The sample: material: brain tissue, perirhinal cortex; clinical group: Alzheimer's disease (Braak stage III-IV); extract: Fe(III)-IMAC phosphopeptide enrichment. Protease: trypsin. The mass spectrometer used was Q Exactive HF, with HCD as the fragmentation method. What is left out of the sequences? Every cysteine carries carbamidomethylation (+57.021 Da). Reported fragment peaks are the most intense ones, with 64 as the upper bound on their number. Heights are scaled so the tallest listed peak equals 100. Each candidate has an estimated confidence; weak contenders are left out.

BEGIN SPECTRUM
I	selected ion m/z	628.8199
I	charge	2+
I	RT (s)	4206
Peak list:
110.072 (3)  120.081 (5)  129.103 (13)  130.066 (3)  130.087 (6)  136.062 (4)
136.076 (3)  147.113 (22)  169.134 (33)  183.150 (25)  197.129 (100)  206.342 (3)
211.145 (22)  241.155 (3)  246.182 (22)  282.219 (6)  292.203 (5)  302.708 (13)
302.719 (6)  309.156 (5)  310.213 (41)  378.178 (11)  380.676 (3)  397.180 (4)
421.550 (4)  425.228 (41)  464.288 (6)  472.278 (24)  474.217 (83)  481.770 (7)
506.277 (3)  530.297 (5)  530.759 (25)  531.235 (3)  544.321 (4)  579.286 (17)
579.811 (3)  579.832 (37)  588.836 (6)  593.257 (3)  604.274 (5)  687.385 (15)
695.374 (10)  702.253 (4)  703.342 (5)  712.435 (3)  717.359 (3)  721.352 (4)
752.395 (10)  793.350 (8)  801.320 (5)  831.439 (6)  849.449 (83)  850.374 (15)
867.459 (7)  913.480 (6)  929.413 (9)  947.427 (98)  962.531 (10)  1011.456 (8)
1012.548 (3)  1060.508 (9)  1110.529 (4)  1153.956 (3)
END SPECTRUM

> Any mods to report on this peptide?
Yes (phosphorylation on S8).

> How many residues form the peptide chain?
The peptide is 12 residues long.

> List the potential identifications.
#1 VPLPGPGS[+79.9663]PEVK, probability 0.99

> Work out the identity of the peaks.
147.113,y1
246.182,y2
472.278,y4
793.350,y7
397.180,y7^2
850.374,y8
947.427,y9
474.217,y9^2
1060.508,y10
530.759,y10^2
579.286,y11^2
197.129,b2
310.213,b3
464.288,b5
1011.456,b10
1110.529,b11
129.103,y1-H2O
130.087,y1-NH3
695.374,y7-H3PO4
752.395,y8-H3PO4
849.449,y9-H3PO4
929.413,y9-H2O
425.228,y9-H3PO4^2
962.531,y10-H3PO4
481.770,y10-H3PO4^2
530.297,y11-H3PO4^2
292.203,b3-H2O
687.385,b8-H3PO4
913.480,b10-H3PO4
1012.548,b11-H3PO4
169.134,a2
282.219,a3
579.832,precursor-H3PO4^2
183.150,int PL-CO
211.145,int PL
309.156,int PGPG

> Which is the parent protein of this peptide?
Caskin-1 (CASKIN1, Q8WXD9), residues 1250 to 1261.